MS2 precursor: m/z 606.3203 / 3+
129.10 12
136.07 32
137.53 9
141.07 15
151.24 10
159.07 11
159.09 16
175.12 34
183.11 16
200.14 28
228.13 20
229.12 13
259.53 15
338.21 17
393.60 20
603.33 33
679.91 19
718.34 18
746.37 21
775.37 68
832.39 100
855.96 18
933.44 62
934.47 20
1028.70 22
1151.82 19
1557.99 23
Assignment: ILTEALSGVTGGDELWR
Estimated probability: 90%
Molecular formula: C80H129N21O27 | Theoretical neutral mass: 1815.9367 Da | Precursor error: +1.3 ppm | Explained intensity: 47% | Cleavages seen: 5 of 16 | Organism: Mytilus edulis | Precursor neutral mass: 1815.939 Da
Fragment matches: 141.07 = internal TG-H2O; 159.07 = internal TG; 159.09 = imm W; 175.12 = y1; 718.34 = y5; 775.37 = y6; 832.39 = y7; 933.44 = y8

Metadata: Organism: Mytilus edulis. Conditions of this sample: material: digestive gland mitochondria; extract: phosphoprotein enrichment; treatment: normoxic control. The protein sample was treated with trypsin for digestion. Which instrument? Q Exactive.